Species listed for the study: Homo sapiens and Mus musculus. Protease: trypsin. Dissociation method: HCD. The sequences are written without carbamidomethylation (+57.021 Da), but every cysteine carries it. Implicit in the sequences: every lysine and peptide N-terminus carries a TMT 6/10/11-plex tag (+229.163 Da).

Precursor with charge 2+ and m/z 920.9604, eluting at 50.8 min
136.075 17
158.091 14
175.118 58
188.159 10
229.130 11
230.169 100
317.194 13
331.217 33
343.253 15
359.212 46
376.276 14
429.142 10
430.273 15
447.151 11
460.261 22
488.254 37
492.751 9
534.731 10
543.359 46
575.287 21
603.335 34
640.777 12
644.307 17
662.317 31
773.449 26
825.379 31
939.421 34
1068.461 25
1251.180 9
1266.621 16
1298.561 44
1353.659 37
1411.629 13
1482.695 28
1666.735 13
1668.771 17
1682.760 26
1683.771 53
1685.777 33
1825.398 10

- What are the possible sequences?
  EESSYNETELLAAR
Certainty: 99%

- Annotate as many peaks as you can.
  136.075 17 immonium Y
158.091 14 y1-NH3
175.118 58 y1
188.159 10 ?
229.130 11 y2-NH3
230.169 100 tag ion
317.194 13 y3
331.217 33 a1
343.253 15 ?
359.212 46 b1
376.276 14 ?
429.142 10 ?
430.273 15 y4
447.151 11 ?
460.261 22 a2
488.254 37 b2
492.751 9 ?
534.731 10 ?
543.359 46 y5
575.287 21 b3
603.335 34 ?
640.777 12 ?
644.307 17 b4-H2O
662.317 31 b4
773.449 26 y7
825.379 31 b5
939.421 34 b6
1068.461 25 b7
1251.180 9 ?
1266.621 16 y11
1298.561 44 b9
1353.659 37 y12
1411.629 13 b10
1482.695 28 y13
1666.735 13 ?
1668.771 17 ?
1682.760 26 ?
1683.771 53 ?
1685.777 33 ?
1825.398 10 ?

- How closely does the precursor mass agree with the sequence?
  Compared with the calculated m/z (920.9599), the error amounts to +0.5 ppm.

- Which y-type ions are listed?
  y1, y3, y4, y5, y7, y11, y12 and y13.